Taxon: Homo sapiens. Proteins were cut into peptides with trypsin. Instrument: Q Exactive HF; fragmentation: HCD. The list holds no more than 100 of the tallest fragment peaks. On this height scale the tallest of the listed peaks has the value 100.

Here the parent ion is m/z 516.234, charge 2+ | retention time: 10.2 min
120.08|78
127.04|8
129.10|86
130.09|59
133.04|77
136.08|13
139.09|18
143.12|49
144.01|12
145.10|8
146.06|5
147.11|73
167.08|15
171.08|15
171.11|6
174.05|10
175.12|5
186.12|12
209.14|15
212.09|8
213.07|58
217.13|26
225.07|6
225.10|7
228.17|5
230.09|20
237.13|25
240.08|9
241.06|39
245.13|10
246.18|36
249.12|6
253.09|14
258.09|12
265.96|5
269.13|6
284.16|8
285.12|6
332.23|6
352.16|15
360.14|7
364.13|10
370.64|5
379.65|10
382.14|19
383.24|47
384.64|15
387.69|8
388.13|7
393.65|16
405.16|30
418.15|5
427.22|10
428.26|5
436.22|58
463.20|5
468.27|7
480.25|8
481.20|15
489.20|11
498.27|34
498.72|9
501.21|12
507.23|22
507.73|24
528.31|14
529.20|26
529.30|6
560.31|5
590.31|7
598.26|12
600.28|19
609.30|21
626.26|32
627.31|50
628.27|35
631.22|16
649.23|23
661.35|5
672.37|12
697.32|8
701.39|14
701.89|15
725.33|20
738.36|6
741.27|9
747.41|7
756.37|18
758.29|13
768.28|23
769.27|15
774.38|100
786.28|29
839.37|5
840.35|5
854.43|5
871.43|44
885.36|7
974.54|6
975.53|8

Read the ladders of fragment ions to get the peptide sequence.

The precursor sits at m/z 516.234 with charge 2+, so the neutral mass is 1030.453 Da.

Here is the y series, read from the C-terminus and starting from water plus a proton (19.018):
y1 147.11: +128.09 = K
y2 246.18: +99.07 = V
y3 383.24: +137.06 = H
y4 498.27: +115.03 = D
y5 627.31: +129.04 = E
y6 774.38: +147.07 = F
y7 871.43: +97.05 = P
MH+ - last y ion: 160.03 = C(+57.02)

b series | from N-terminus | start H+ (1.007):
b2 258.09: +257.08 = tentatively C(+57.02) + P, or E + Q, order unknown
b3 405.16: +147.07 = F
b5 649.23: +244.07 = tentatively D + E, or M(+15.99) + P, order unknown
b6 786.28: +137.05 = H
b7 885.36: +99.08 = V
Subtracting water and the last b ion from MH+: 128.09 = K

The peptide comes out as C(cam)PFEDHVK, calculated mass 1030.454 Da.

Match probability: 0.99
Ion assignments: 120.08 = F immonium, 129.10 = y1-H2O, 130.09 = y1-NH3, 133.04 = a1, 147.11 = y1, 209.14 = HV-CO internal, 217.13 = PF-CO internal, 225.10 = DH-CO internal, 228.17 = y2-H2O, 230.09 = a2, 237.13 = HV internal, 240.08 = b2-H2O, 245.13 = PF internal, 246.18 = y2, 253.09 = DH internal, 258.09 = b2, 352.16 = DHV internal, 364.13 = EDH-H2O internal, 382.14 = EDH internal, 383.24 = y3, 384.64 = b6-H2O++, 387.69 = y6++, 393.65 = b6++, 405.16 = b3, 427.22 = y7-H2O++, 436.22 = y7++, 480.25 = y4-H2O, 481.20 = EDHV internal, 489.20 = PFED internal, 498.27 = y4, 507.23 = precursor-H2O++, 507.73 = precursor-NH3++, 529.20 = FEDH internal, 609.30 = y5-H2O, 626.26 = PFEDH internal, 627.31 = y5, 631.22 = b5-H2O, 649.23 = b5, 725.33 = PFEDHV internal, 756.37 = y6-H2O, 758.29 = a6, 768.28 = b6-H2O, 774.38 = y6, 786.28 = b6, 871.43 = y7, 885.36 = b7